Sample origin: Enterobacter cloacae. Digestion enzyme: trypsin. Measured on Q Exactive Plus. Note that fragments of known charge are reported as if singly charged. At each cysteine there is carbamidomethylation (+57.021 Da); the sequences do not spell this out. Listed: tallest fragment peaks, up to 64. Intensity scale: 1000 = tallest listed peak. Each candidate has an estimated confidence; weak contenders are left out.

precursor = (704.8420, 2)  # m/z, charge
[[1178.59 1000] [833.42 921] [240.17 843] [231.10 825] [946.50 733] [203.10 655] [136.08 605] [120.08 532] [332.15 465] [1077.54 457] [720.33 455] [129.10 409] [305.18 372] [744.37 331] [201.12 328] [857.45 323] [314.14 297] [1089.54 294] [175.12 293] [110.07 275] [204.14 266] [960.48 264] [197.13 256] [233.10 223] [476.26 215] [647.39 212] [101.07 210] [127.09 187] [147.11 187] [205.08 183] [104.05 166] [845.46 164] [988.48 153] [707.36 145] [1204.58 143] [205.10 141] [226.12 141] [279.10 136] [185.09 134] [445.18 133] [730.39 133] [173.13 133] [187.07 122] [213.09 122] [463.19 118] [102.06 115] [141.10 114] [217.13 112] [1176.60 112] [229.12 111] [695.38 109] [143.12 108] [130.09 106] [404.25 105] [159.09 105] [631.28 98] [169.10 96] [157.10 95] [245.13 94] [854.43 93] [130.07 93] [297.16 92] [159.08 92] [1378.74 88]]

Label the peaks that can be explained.
205.08 y2; 720.33 y6; 833.42 y7; 946.50 y8; 1077.54 y9; 1178.59 y10; 231.10 b2; 332.15 b3; 463.19 b4; 845.46 b7; 960.48 b8; 187.07 y2-H2O; 213.09 b2-H2O; 314.14 b3-H2O; 445.18 b4-H2O; 203.10 a2; 205.10 int TM-CO; 233.10 int TM; 245.13 int MI; 102.06 immonium E; 104.05 immonium M; 120.08 immonium F

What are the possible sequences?
TETMILRDPFDA (firm, 99%)

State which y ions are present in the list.
y2, y6, y7, y8, y9 and y10.